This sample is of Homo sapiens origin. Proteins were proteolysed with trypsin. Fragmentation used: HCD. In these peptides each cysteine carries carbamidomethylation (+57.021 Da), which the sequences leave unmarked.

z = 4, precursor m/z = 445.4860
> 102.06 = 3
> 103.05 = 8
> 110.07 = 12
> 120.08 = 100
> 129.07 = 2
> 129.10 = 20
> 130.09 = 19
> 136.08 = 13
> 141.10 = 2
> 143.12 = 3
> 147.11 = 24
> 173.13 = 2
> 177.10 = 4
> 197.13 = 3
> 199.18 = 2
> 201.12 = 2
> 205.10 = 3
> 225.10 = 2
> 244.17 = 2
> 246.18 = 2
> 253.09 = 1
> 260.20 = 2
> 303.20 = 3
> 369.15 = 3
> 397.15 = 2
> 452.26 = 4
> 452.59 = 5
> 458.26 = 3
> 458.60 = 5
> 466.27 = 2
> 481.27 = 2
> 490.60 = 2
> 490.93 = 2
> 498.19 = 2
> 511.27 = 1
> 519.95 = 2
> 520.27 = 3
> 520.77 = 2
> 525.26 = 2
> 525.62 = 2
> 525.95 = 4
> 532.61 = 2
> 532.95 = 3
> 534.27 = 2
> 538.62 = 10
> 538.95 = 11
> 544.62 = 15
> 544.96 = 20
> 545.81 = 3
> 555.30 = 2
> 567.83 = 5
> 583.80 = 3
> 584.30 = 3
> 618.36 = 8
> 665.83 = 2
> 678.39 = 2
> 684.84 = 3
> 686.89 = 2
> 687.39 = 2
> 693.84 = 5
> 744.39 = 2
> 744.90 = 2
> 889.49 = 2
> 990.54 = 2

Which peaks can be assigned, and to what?
147.11 (y1+), 246.18 (y2+), 303.20 (y3+), 466.27 (y4+), 567.83 (y11++), 618.36 (y12++), 686.89 (y13++), 458.26 (y13+++), 525.62 (y15+++), 544.62 (y16+++), 205.10 (b2+), 129.10 (y1-H2O+), 130.09 (y1-NH3+), 177.10 (a2+), 173.13 (internal SI-CO), 201.12 (internal SI), 225.10 (internal DH-CO), 253.09 (internal DH), 397.15 (internal GSDH), 110.07 (imm. H), 120.08 (imm. F), 136.08 (imm. Y), 458.60 (y13+++ M+1), 544.96 (y16+++ M+1)

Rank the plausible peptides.
FGSDHTGVGRSIVYGVK (prob. 0.99)